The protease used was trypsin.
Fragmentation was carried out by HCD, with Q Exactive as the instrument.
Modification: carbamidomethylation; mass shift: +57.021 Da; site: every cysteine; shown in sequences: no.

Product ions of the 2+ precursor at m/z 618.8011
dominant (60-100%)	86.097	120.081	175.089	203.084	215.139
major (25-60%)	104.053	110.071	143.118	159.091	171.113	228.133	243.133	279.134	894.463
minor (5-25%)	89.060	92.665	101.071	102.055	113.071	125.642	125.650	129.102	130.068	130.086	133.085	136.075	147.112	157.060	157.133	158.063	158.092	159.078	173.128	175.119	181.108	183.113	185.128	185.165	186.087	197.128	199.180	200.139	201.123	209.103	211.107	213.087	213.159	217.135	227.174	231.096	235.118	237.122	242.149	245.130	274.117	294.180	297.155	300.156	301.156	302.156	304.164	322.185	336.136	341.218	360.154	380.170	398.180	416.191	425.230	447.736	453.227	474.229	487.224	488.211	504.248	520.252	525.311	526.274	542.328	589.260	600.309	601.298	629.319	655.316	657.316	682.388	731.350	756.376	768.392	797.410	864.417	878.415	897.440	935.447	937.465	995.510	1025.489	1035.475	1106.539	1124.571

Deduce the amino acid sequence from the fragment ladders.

The precursor ion (m/z 618.8011, charge 2+) has a neutral mass of 1235.588 Da.

The y series goes from the C-terminus, and its starting value is water plus a proton (19.018):
y2 279.134: +260.116 = perhaps L/I + M(+15.99), or P + Y (order unknown)
y3 416.191: +137.057 = H
y4 487.224: +71.033 = A
y5 600.309: +113.085 = L/I
y6 731.350: +131.041 = M
y7 878.415: +147.065 = F
y8 935.447: +57.032 = G
The last y ion falls 301.15 short of MH+, which corresponds to a gap (residues unknown)

Beginning at a proton (1.007), read the b ions from the N-terminus:
b2 203.084: +202.077 = perhaps A + M, or D + S, or T + T (order unknown)
b3 302.156: +99.072 = V

The steps fix (202.077 Da)VGFMLAH(260.116 Da), where a mass stands for residues that they leave open. Read L as L or I.

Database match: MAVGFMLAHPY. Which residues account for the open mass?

MA accounts for the 202.077 gap (calc. 202.078).
PY accounts for the 260.116 gap (calc. 260.116).
Its calculated mass is 1235.583 Da, and the precursor gives 1235.588.

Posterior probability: 99%
Fragment assignments:
86.097  immonium L/I
104.053  immonium M
110.071  immonium H
120.081  immonium F
136.075  immonium Y
175.089  a2
203.084  b2
228.133  internal-AVG
279.134  y2
302.156  b3
304.164  internal-VGF
322.185  internal-LAH
336.136  internal-GFM
398.180  y3-H2O
416.191  y3
453.227  internal-MLAH
487.224  y4
600.309  y5
731.350  y6
878.415  y7
935.447  y8